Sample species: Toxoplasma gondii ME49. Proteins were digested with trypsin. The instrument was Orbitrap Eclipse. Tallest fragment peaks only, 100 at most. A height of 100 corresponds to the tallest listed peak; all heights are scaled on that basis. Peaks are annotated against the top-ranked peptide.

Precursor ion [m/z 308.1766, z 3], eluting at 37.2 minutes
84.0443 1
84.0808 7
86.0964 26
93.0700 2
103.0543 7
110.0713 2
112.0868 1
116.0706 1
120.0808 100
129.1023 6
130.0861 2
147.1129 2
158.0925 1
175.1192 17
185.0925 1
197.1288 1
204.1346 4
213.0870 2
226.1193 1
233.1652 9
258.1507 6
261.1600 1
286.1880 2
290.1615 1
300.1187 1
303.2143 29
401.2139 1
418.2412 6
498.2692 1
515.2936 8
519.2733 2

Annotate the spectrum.
175.1192 → y1
303.2143 → y2
418.2412 → y3
515.2936 → y4
258.1507 → y4(2+)
261.1600 → b2
158.0925 → y1-NH3
286.1880 → y2-NH3
401.2139 → y3-NH3
498.2692 → y4-NH3
233.1652 → a2
185.0925 → PD-CO internal
213.0870 → PD internal
84.0808 → immonium K-NH3
86.0964 → immonium L/I
112.0868 → immonium R-NH3
120.0808 → immonium F

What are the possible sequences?
* FLFPDKR - 0.99

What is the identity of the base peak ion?
The ion immonium F accounts for m/z 120.0808: the immonium ion of phenylalanine.